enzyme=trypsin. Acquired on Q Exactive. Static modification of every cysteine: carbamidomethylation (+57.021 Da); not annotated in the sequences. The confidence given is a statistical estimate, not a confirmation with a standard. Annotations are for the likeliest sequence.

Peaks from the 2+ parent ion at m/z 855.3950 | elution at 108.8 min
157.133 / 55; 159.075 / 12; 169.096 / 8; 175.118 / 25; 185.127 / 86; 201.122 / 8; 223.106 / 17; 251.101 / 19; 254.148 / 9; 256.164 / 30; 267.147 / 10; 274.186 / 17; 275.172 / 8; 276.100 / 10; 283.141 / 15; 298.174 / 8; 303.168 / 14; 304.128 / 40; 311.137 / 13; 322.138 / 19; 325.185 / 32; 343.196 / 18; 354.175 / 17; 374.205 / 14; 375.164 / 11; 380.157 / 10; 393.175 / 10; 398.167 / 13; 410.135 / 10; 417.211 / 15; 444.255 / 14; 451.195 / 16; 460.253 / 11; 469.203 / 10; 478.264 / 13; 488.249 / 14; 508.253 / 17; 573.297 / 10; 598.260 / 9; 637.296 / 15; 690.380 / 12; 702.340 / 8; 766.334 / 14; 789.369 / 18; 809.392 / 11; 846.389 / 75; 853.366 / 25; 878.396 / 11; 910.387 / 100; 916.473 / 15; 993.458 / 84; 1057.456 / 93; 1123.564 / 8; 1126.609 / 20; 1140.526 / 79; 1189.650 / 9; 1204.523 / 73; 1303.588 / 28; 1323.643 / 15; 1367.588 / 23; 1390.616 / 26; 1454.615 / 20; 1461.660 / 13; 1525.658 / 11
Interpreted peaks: 175.118 y1, 274.186 y2, 508.253 y4, 637.296 y5, 766.334 y6, 853.366 y7, 910.387 y8, 1057.456 y9, 1204.523 y10, 1367.588 y11, 1454.615 y12, 1525.658 y13, 185.127 b2, 256.164 b3, 343.196 b4, 325.185 b4-H2O, 488.249 b5-H2O, 157.133 a2, 846.389 p-H2O++, 159.075 internal AS, 223.106 internal SY-CO, 251.101 internal SY, 283.141 internal YF-CO, 304.128 internal ASY-H2O, 311.137 internal YF, 322.138 internal ASY, 380.157 internal SYF-H2O, 398.167 internal SYF, 469.203 internal ASYF
Rank 1: ALASYFFGSEEAM[Dioxidation]VR [0.90]
Mods: dioxidation on M13
Calculated mass: 1708.7767 Da
Precursor mass error: -0.7 ppm
Share of listed intensity explained: 61%
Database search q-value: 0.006
Observed mass: 1708.775 Da